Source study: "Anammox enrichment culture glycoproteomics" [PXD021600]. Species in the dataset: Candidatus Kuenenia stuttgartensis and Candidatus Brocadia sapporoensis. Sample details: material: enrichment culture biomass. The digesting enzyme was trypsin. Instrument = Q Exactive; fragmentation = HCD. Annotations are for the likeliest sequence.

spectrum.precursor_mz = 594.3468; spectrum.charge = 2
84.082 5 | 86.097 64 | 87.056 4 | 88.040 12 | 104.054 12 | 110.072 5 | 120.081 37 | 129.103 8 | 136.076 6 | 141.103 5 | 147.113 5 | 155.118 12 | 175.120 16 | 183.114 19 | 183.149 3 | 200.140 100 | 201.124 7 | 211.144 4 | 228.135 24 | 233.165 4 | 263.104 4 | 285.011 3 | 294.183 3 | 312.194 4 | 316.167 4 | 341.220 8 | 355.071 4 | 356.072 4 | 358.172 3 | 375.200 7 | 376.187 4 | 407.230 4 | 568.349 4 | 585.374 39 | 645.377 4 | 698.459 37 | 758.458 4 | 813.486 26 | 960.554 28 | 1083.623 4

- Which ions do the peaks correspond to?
  86.097,L/I immonium
87.056,a1
88.040,D immonium
120.081,F immonium
175.120,y1
183.114,int. TV-H2O
183.149,int. LP-CO
200.140,a2
201.124,int. TV
211.144,int. LP
228.135,b2
263.104,int. FD
294.183,int. PLT-H2O
312.194,int. PLT
341.220,y6-NH3++
375.200,b3
376.187,int. LFD
568.349,y5-NH3
585.374,y5
698.459,y6
813.486,y7
960.554,y8

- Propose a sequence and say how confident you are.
  NLFDLPLTVR, probability 0.99

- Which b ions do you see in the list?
  b2 and b3.

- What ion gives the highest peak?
  The peak at m/z 200.140 is the ion a2, which here means the first 2 residues (NL), charge 1+, minus CO.

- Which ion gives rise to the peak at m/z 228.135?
  m/z 228.135 is b2: the first 2 residues (NL), charge 1+.

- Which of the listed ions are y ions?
  y1, y5, y6, y7 and y8.